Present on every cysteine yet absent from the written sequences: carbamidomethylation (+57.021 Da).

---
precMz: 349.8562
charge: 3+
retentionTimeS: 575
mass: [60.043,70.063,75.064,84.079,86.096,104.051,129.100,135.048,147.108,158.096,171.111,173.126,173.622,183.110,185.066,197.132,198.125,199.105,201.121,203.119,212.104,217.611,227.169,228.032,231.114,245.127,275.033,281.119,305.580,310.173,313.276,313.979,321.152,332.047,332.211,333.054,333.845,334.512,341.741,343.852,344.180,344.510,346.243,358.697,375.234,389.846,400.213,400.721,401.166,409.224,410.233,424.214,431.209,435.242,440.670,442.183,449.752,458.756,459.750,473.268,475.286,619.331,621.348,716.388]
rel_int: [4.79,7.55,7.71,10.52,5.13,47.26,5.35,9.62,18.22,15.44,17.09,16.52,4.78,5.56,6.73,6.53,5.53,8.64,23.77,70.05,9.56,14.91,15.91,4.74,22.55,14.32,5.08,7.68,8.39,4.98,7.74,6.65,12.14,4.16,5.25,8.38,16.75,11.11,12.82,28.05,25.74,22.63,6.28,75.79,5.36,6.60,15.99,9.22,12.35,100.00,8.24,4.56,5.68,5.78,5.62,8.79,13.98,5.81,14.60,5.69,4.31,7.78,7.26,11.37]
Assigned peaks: 409.22 [y8²⁺], 358.70 [y7²⁺], 203.12 [a2], 104.05 [immonium M], 343.85 [p-H2O³⁺], 344.18 [p-NH3³⁺], 201.12 [internal VT], 231.11 [b2], 171.11 [internal TP-CO], 173.13 [internal VT-CO], 400.21 [y8-H2O²⁺], 449.75 [y9-H2O²⁺], 716.39 [y7], 84.08 [immonium K-NH3], 199.11 [internal TP], 619.33 [y6], 70.06 [immonium P], 346.24 [y3], 458.76 [y9²⁺], 183.11 [internal VT-H2O], 129.10 [y1-H2O], 310.17 [y6²⁺], 60.04 [immonium S], 173.62 [y3²⁺], 475.29 [y4]
Top hit: MVTPGSEAKK (0.99)
Mods: none | Calculated mass: 1046.5430 Da | Precursor error: +3.6 ppm | Source protein: Fructose-bisphosphate aldolase (L484_013807, W9R450) | Position in protein: 228-237 | Precursor neutral mass: 1046.547 Da | Cleavage: one end was not made by the enzyme | Residues the ladder does not order: G5-S6, A8-K10

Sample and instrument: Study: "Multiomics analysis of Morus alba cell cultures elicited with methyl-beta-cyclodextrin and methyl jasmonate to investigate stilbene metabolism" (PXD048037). Taxonomy: Morus alba. Recorded for this sample: material: suspension culture cells; extract: total protein, phenol extraction, tryptic digest. Protease: trypsin. Fragmentation was carried out by CID, with 6550 iFunnel Q-TOF LC/MS as the instrument.